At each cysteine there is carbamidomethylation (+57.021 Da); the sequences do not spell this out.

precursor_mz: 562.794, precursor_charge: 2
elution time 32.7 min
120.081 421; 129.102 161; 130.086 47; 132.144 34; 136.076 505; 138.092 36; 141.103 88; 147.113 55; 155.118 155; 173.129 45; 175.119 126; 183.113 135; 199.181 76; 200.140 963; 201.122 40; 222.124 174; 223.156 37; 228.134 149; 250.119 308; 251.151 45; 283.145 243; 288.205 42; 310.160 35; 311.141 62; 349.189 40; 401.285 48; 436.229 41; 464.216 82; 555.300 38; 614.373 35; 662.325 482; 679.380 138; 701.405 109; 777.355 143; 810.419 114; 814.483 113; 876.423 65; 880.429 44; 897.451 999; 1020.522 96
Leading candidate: NISMDYILR, probability 99%
Mods: none; Formula: C49H81N13O15S; Calculated monoisotopic mass: 1123.5696 Da; Share of listed intensity explained: 51%; Bonds covered: 6 of 8; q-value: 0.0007; Precursor neutral mass: 1123.573 Da; Residues whose order the peaks leave open: N1-I2, D5-Y6
Labelled peaks: 897.45 = y7; 200.14 = a2; 136.08 = immonium Y; 228.13 = b2; 679.38 = y5; 183.11 = int IS-H2O; 175.12 = y1; 810.42 = y6; 401.29 = y3; 173.13 = int IS-CO; 880.43 = y7-NH3; 288.21 = y2; 201.12 = int IS
Another precursor seems to contribute: LHVDPENFR, charge 2, m/z 563.79; its peaks: 251.15 = b2; 436.23 = y3; 662.33 = y5; 777.36 = y6; 876.42 = y7

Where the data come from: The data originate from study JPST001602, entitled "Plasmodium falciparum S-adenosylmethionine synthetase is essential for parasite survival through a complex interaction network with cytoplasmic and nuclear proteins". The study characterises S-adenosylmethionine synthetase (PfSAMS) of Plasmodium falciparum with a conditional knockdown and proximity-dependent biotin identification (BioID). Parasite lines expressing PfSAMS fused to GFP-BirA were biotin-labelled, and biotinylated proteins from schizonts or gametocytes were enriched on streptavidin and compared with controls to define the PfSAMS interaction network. Sample conditions: organism: Plasmodium falciparum; strain: NF54; extract: streptavidin pull-down of biotinylated proteins; method: nanoLC-MS/MS Orbitrap Exploris 480 DDA positive mode. Proteins were proteolysed with trypsin. Fragmented using HCD.